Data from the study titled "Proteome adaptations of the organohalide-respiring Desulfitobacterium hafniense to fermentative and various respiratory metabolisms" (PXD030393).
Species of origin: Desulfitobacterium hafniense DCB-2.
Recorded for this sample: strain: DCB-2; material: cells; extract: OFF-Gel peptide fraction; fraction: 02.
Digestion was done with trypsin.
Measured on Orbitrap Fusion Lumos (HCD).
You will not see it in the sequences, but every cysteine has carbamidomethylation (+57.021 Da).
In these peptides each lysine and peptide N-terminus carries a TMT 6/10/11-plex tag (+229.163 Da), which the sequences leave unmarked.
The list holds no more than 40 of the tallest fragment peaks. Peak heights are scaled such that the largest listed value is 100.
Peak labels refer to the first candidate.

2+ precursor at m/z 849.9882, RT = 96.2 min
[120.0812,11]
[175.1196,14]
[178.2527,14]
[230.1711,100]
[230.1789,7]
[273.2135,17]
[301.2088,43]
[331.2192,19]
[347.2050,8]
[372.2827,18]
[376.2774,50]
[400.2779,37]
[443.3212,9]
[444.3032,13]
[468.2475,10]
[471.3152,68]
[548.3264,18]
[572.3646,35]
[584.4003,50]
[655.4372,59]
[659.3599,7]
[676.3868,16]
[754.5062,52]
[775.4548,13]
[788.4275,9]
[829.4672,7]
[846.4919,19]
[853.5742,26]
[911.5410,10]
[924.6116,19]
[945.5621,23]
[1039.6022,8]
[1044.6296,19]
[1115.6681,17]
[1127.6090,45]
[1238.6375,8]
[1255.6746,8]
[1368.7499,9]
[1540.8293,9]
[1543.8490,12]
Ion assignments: 175.12 = y1 +R, 347.21 = y3 +TA, 788.43 = y7, 1127.61 = y10 +PIE, 1255.67 = y11 +Q, 1368.75 = y12 +L, 331.22 = b1 +T, 444.30 = b2 +L, 572.36 = b3 +Q, 911.54 = b6 +PIE, 1039.60 = b7 +Q, 1238.64 = y11-NH3, 230.17 = cleaved tag
Rank 1: TLQPIEQLAETAR
ID confidence: 99%
Alternative assignments: n/a
Mods: only the fixed ones | Molecular formula: C71[13C]4H128N19[15N]O24 | Theoretical neutral mass: 1697.9515 Da | Mass error: +6.1 ppm | Cleavages seen: 7 of 12 | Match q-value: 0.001 | Source protein: histidine kinase (Dhaf_2230, B8FSQ2) | Stretches of unproven order: P4-E6, L8-E10, T11-A12